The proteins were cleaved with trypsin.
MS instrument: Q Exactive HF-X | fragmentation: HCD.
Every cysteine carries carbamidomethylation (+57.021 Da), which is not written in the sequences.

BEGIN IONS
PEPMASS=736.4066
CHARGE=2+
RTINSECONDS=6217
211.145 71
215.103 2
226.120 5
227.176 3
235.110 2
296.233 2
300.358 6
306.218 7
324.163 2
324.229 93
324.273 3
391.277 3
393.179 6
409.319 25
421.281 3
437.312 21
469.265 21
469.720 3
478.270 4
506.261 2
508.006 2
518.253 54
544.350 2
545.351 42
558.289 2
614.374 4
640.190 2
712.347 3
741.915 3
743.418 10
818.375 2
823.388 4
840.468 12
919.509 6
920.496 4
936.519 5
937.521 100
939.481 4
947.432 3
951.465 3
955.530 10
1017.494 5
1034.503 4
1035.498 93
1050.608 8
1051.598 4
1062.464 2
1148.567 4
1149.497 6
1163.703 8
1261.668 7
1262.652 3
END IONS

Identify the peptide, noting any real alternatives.
1. LPLLPPES(ph)PGPLR(+6), secure, 99%

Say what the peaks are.
b2 (211.145), int(LL) (227.176), a3 (296.233), b3-18 (306.218), b3 (324.229), y3 (391.277), a4 (409.319), int(PLLP) (421.281), b4 (437.312), y9-98^2+ (469.265), y9^2+ (518.253), y5 (545.351), y6-98 (614.374), y6 (712.347), y7-98 (743.418), y7-18 (823.388), y8-98 (840.468), y9-98 (937.521), y9-18 (1017.494), y9 (1035.498), y10-98 (1050.608), y11 (1261.668)